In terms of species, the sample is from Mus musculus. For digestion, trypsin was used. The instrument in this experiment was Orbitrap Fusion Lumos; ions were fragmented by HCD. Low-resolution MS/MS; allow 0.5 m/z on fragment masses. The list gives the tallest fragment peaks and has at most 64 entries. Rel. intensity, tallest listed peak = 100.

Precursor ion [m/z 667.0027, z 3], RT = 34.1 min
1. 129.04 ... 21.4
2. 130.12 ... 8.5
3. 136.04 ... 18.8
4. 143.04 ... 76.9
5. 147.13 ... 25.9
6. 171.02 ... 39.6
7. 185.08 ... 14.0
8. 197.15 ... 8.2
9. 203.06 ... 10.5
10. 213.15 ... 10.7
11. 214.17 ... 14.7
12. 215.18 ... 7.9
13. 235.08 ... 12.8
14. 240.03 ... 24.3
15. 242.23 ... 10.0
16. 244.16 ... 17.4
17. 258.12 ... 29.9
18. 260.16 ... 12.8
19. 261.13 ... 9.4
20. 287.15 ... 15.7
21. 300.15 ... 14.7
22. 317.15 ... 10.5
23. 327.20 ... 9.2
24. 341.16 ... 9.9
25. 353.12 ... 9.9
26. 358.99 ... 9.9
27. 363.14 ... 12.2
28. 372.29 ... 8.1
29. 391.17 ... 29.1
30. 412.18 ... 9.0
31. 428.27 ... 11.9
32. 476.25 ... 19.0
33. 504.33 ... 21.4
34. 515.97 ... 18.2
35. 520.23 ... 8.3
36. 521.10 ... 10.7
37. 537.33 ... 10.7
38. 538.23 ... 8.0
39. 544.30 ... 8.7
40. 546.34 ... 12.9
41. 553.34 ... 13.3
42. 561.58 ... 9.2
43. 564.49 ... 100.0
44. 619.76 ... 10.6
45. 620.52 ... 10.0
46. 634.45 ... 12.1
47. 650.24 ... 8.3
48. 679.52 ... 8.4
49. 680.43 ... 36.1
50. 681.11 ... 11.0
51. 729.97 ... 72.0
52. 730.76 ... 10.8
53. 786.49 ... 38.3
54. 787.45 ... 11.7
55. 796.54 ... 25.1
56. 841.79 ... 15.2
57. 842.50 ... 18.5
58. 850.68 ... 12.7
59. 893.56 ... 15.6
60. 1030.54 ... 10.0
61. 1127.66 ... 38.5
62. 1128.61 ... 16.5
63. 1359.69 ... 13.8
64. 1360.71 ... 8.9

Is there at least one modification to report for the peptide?
No, none.

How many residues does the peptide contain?
Length: 17 residues.

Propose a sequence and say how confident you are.
GLEQIVCEPHNEINYLK
Match confidence: secure, 99%

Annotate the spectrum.
mz,ion
147.13,y1
260.16,y2
537.33,y4
650.24,y5
893.56,y7
1030.54,y8
515.97,y8²⁺
1127.66,y9
564.49,y9²⁺
1359.69,y11
680.43,y11²⁺
729.97,y12²⁺
786.49,y13²⁺
850.68,y14²⁺
171.02,b2
300.15,b3
428.27,b4
129.04,y1-H2O
242.23,y2-H2O
520.23,y4-NH3
476.25,b9-H2O²⁺
143.04,a2
136.04,Imm-Y
1128.61,y9 M+1
1360.71,y11 M+1

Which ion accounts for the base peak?
The signal at m/z 564.49 is annotated y9²⁺: the last 9 residues (PHNEINYLK), charge 2+.

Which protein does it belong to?
Integrin alpha-6 (Itga6, Q61739), residues 875 to 891; the same sequence is also encoded elsewhere (other genes: 1).

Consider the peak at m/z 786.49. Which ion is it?
What appears at m/z 786.49 is y13²⁺, namely the last 13 residues (IVCEPHNEINYLK), charge 2+.